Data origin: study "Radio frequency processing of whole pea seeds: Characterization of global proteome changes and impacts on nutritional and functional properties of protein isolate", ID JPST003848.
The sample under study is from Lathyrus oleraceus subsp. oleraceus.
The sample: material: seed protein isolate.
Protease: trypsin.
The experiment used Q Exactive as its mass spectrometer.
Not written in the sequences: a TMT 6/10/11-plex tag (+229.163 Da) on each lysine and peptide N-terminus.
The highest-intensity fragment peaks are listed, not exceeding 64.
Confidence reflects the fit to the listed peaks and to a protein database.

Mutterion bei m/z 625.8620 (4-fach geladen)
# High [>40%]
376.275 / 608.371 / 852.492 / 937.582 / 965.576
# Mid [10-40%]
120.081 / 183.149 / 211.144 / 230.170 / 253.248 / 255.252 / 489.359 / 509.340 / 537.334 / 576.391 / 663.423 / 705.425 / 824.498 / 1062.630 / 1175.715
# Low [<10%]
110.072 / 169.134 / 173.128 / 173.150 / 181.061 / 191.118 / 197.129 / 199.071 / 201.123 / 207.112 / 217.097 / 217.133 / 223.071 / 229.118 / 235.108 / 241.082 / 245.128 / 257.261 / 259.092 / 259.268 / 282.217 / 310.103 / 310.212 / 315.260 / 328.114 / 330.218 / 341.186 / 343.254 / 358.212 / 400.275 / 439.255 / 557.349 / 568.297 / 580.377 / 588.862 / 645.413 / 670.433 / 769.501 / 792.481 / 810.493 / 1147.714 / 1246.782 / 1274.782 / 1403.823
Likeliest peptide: LGHAPFIPLVEESAFSSLK
Assignment confidence: 99%
Competing matches: none
PTMs: only the fixed ones
Chemical formula: C112[13C]8H188N24[15N]2O31
Theoretical neutral mass: 2499.4143 Da
Bonds covered: 16 of 18
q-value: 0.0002
Protein: Elongation factor 1-gamma (KIW84_015908, A0A9D5BRZ7)
Protein's organism: Pisum sativum
Neutral mass: 2499.419 Da
Ion assignments:
immonium H: 110.072
immonium F: 120.081
SL-CO internal: 173.128
IP-CO internal: 183.149
SL internal: 201.123
FS-CO internal: 207.112
IP internal: 211.144
FS-H2O internal: 217.097
PF-CO internal: 217.133
VE internal: 229.118
intact tag: 230.170
FS internal: 235.108
EE-H2O internal: 241.082
PF internal: 245.128
EE internal: 259.092
PLV internal: 310.212
a1: 315.260
b1: 343.254
PFI internal: 358.212
y1: 376.275
b2: 400.275
PLVE internal: 439.255
y2: 489.359
a3: 509.340
b3: 537.334
PLVEE internal: 568.297
y3: 576.391
a4: 580.377
b4: 608.371
y4-H2O: 645.413
y4: 663.423
b5: 705.425
y5-H2O: 792.481
y5: 810.493
a6: 824.498
b6: 852.492
a7: 937.582
b7: 965.576
b8: 1062.630
a9: 1147.714
b9: 1175.715
a10: 1246.782
b10: 1274.782
b11: 1403.823